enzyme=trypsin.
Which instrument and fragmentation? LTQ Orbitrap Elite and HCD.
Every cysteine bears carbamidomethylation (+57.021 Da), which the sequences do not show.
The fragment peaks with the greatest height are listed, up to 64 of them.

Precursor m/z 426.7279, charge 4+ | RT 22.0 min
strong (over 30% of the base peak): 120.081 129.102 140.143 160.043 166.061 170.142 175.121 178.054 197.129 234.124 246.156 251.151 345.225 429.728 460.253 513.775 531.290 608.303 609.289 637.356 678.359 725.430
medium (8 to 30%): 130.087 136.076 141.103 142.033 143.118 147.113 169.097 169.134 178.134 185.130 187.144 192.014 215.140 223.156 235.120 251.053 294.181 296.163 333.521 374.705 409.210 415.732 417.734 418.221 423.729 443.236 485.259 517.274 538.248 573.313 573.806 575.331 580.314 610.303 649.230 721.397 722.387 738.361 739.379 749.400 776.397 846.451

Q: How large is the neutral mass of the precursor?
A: 1702.882 Da, from (m/z − 1.00728) × 4.

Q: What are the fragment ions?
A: y1 +R = 175.121, y2 +A = 246.156, y3 +V = 345.225, y4 +D = 460.253, y5 +A = 531.290, y6 +F = 678.359, y7 +A = 749.400, y8 +P = 846.451, y8++ = 423.729, b2 +LH = 251.151, b4 +PH = 485.259, b6 +VH = 721.397, b7++ +H = 429.728, b9++ +PA = 513.775, a2 = 223.156, int. PHVHH = 608.303, F immonium = 120.081

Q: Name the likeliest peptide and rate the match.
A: LHPHVHHPAFADVAR
Reliability: 0.99
Runners-up: none in contention